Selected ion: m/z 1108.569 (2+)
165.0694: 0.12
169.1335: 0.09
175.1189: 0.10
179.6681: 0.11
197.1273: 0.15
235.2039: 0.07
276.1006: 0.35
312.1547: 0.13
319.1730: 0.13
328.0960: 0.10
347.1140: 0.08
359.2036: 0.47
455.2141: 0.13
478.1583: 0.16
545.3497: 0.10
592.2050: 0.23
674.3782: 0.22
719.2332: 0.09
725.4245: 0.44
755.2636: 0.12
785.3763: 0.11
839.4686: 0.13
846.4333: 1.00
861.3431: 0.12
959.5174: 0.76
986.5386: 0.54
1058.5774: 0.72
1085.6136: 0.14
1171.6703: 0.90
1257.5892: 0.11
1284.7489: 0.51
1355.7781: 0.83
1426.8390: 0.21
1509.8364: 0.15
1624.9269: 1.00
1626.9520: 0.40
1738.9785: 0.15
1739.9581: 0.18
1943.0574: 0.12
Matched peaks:
175.12  y1
319.17  y3
545.35  y5
674.38  y6
846.43  y8
959.52  y9
1058.58  y10
1171.67  y11
1284.75  y12
1355.78  y13
1426.84  y14
1624.93  y16
1738.98  y17
276.10  b2
478.16  b4
592.21  b5
861.34  b8
1509.84  y15-H2O
Ranked matches:
1) M[+15.9949]QSDNPTAAILVIGDEILSGR: very high, 99%
Molecular formula: C93H158N26O34S
Intensity explained: 67%
Backbone bonds with an ion: 14 of 20
Protein match: Molybdopterin binding domain (Pden_1980, A1B3H8)
Stretches of unproven order: M1-Q2, S3-D4, P6-T7, G14-D15, S19-G20

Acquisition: The analysed material came from Paracoccus denitrificans SD1. Cell pellets lysed in detergent with heat and sonication, reduced (TCEP), alkylated (iodoacetamide), SP3 cleanup and tryptic digest, C18 desalting; nanoLC C18 reversed-phase, Orbitrap, data-independent acquisition. The sample: material: cells. Proteolytic enzyme: trypsin. The instrument was Orbitrap Exploris 480, and the fragmentation method was HCD.